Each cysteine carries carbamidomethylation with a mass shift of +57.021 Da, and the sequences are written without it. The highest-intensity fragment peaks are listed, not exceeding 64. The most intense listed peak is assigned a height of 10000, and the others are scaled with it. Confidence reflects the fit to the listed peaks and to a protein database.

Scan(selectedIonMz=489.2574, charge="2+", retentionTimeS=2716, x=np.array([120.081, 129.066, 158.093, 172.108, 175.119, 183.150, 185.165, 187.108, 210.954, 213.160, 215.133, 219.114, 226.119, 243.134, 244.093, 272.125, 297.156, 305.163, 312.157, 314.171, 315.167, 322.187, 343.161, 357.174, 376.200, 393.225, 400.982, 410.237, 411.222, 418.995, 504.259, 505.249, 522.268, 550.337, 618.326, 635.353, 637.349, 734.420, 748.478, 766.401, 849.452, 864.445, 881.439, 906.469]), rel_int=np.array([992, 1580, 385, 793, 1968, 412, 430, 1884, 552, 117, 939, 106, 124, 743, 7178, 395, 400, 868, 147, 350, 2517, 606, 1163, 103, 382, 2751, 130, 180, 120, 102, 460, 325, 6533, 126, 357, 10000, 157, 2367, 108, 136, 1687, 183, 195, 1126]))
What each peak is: 175.119 = y1, 322.187 = y2, 393.225 = y3, 522.268 = y4, 635.353 = y5, 734.420 = y6, 849.452 = y7, 906.469 = y8, 129.066 = b2, 244.093 = b3, 343.161 = b4, 158.093 = y1-NH3, 305.163 = y2-NH3, 376.200 = y3-NH3, 504.259 = y4-H2O, 618.326 = y5-NH3, 315.167 = a4, 185.165 = internal VI-CO, 213.160 = internal VI, 219.114 = internal AF, 243.134 = internal IE, 272.125 = internal GDV, 314.171 = internal IEA, 120.081 = immonium F
First choice: AGDVIEAFR
Confidence: near certain
Mods: none
Formula: C43H68N12O14
Error: +2.5 ppm
Explained intensity: 86%
Protein: Translation initiation factor IF-2 (infB, Q57AA0)
Location: 943-951
Species: Brucella abortus
Measured neutral mass: 976.500 Da
Residues whose order the peaks leave open: none

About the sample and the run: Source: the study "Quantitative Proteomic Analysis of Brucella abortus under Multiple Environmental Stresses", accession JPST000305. Sample species: Brucella abortus. Recorded for this sample: strain: 104-M; material: cells. The proteins were cleaved with trypsin. Instrument = Q Exactive.